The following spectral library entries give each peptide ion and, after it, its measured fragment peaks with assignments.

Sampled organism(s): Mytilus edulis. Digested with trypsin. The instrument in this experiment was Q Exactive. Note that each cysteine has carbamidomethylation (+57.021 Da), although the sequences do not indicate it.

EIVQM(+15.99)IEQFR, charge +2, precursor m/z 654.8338
101.071 95 Imm-Q
102.055 68 a1
110.071 67
117.102 112
120.081 149 Imm-F
129.066 101
129.102 162
130.086 43
136.075 70
147.112 43
158.092 53 y1-NH3
159.092 39
167.081 40
170.117 54
175.119 203 y1
195.076 75
197.128 192
211.107 49
215.139 999 a2
225.123 91 b2-H2O
228.134 250 internal VQ
243.133 488 b2
244.165 51
258.108 37 internal EQ
259.074 99
276.102 64 internal QM(+15.99)
296.196 45
305.160 49 y2-NH3
322.187 158 y2
324.191 97 b3-H2O
341.218 44 internal IVQ
344.162 47
372.158 49
375.168 51 internal VQM(+15.99)
433.222 61 y3-NH3
443.232 111
443.728 72
450.245 332 y3
452.247 36 b4-H2O
475.231 277 y7-H2O 2+
484.247 93
516.250 78
561.274 46 y4-H2O
562.265 39 y4-NH3
579.288 485 y4
599.285 44 b5-H2O
613.826 38
634.351 63
692.370 570 y5
733.413 40
748.380 62
775.408 543 y6-CH4SO
818.415 40
839.407 405 y6
863.463 39
885.457 83
886.440 241
903.466 586 y7-CH4SO
950.440 114 y7-NH3
967.467 282 y7
990.516 53
991.516 56
1002.534 448 y8-CH4SO
1066.535 185 y8
Reliability: 99%

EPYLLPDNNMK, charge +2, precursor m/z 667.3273
101.071 129
102.055 190 a1
110.071 348
120.080 203
129.065 50
129.102 566 y1-H2O
130.065 88
130.086 150 y1-NH3
132.081 46
136.065 44
136.075 999 Imm-Y
140.070 44
143.117 80
147.112 186 y1
157.133 44
159.091 365
171.112 81
173.127 112
175.118 154
181.097 49
183.112 46
183.148 83
185.091 102
199.107 89 a2
199.180 191
201.122 108
209.091 117 b2-H2O
213.086 152
215.137 84
216.097 86
218.148 97
225.098 45
226.118 47
227.174 138
237.123 120
243.132 76
244.164 133
249.159 233
265.118 81
277.154 124
286.139 82
293.112 95
344.158 111
359.026 104
372.155 108 b3-H2O
430.227 106
457.237 144
506.237 126 y4
535.317 48
634.312 153
644.345 49
684.256 47
701.380 50
718.315 630 y6
831.404 142 y7
835.477 99
850.456 98
864.424 119
870.362 136
949.520 104
993.468 126
1007.419 81
1094.447 84
1107.537 103 y9
Reliability: 99%

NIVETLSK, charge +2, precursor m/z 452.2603
69.070 31
70.065 115
72.081 246 Imm-V
74.060 59 Imm-T
84.044 46 Imm-E-H2O
84.081 130 Imm-K-NH3
86.096 745 Imm-L/I
87.055 62 a1
88.039 174
100.076 19
101.071 20
102.055 34 Imm-E
110.071 63
120.080 165
129.102 184 y1-H2O
130.086 75 y1-NH3
136.075 151
141.102 128
147.112 150 y1
155.117 207
171.112 18
171.149 25
175.118 34
183.112 206 internal LS-H2O
183.148 18
185.164 44
187.143 33 internal TL-CO
200.139 999 a2
201.122 115 internal LS
204.133 17
213.085 38 internal ET-H2O
215.138 30 internal TL
216.133 56 y2-H2O
228.133 135 b2
229.117 112 internal VE
231.096 25 internal ET
234.144 272 y2
249.159 28
265.154 52
268.165 18
284.161 19 internal TLS-H2O
293.148 59
302.172 29 internal TLS
312.154 84 internal VET-H2O
326.170 28
327.201 20 b3
330.164 139 internal VET
347.228 101 y3
397.244 18
400.231 37
413.202 17
425.235 44
430.266 20 y4-H2O
435.233 51
448.274 164 y4
449.224 19
541.296 22
559.307 83 y5-H2O
563.316 20
577.317 188 y5
627.316 24
658.375 39 y6-H2O
676.385 388 y6
799.453 56
Reliability: 99%

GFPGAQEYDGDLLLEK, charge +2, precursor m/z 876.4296
127.086 70 internal PG-CO
129.102 173 y1-H2O
130.086 102 y1-NH3
136.075 108 Imm-Y
147.112 194 y1
155.081 358 internal PG
172.107 69
177.102 194 a2
226.082 72
226.118 454 internal PGA
227.174 77 internal LL
240.134 69
243.109 262
243.147 143
258.144 316 y2-H2O
276.155 255 y2
286.138 77 internal GDL
309.155 109
326.180 111
337.149 77
354.176 399 internal PGAQ
356.190 181
389.239 464 y3
401.166 77 internal DGDL
402.214 139 a5
430.207 79 b5
483.218 266 internal PGAQE
502.324 218 y4
514.250 97
599.830 175
615.407 288 y5
618.287 79
646.281 102 internal PGAQEY
691.225 76
693.264 68
761.311 214
762.299 116
765.869 122 y14-NH3 2+
774.382 669 y14 2+
774.883 999 y14 2+ M+1
787.457 408 y7
902.484 306 y8
915.348 86
933.354 359
1046.437 223
1065.545 502 y9
1101.606 107
1159.526 215
1176.570 79 y10-H2O
1177.583 82 y10-H2O M+1
1194.588 436 y10
1198.656 797
1255.667 76
1299.703 486
1304.638 84 y11-H2O
1305.626 195 y11-NH3
1322.653 142 y11
1323.631 132
1393.701 112
1394.692 120
1398.775 199
1450.698 260 y13
1511.847 97
1547.769 86 y14
Reliability: 99%

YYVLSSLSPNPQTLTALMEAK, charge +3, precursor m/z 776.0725
167.081 65
168.685 45
173.128 49
182.273 47
187.070 60
189.276 45
195.076 49
200.139 62 y2-H2O
201.124 89 y2-NH3
212.103 281 internal PN
218.149 114 y2
226.118 114 internal PQ
229.318 55
231.356 51
235.901 54
244.130 72
263.137 63 internal YV
270.143 109
299.139 999 a2
309.155 118 internal PNP
316.113 60
327.134 923 b2
327.168 123 internal PQT
329.183 112 y3-H2O
331.659 62
347.191 75 y3
369.211 79
397.203 62
426.200 293 b3
464.283 69
478.232 146 y4
505.255 73
578.274 76
591.320 128 y5
592.819 88 y11-H2O 2+
601.824 118 y11 2+
615.305 86
662.354 267 y6
696.330 85
747.386 78
763.401 470 y7
764.392 114
851.430 73
870.418 69
876.485 311 y8
977.532 498 y9
1051.582 85
1088.544 102
1202.656 533
1237.664 92
1250.616 80
1770.072 98
2102.331 114
Reliability: 99%